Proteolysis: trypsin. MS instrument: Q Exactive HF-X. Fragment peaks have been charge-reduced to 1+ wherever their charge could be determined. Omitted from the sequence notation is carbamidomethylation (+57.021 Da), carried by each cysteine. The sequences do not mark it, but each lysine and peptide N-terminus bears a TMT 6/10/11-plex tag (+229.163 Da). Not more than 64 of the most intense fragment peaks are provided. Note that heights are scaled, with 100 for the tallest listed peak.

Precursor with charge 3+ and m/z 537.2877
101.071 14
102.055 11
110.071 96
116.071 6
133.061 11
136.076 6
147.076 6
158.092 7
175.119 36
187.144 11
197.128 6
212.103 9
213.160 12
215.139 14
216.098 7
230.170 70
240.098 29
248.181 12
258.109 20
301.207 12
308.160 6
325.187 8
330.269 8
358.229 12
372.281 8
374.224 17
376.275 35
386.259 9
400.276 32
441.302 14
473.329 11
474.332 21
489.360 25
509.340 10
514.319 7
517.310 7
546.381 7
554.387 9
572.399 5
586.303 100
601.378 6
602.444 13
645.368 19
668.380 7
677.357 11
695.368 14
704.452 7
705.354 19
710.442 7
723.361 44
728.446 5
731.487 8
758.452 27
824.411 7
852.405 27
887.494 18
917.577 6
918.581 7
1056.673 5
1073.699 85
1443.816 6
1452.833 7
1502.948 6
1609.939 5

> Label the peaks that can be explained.
mz,ion
175.119,y1
517.310,y4
645.368,y5
758.452,y6
887.494,y7
374.224,b2
586.303,b4
723.361,b5
852.405,b6
158.092,y1-NH3
705.354,b5-H2O
695.368,a5
824.411,a6
101.071,imm Q
102.055,imm E
110.071,imm H
230.170,whole tag

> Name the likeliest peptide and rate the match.
GSPDHELQQTIR
Confidence in the match: confident, 99%
Other contenders: -

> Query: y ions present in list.
y1, y4, y5, y6 and y7.

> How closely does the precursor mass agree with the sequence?
The error is -0.6 ppm relative to the theoretical m/z of 537.2880.

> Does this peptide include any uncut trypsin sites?
There are none.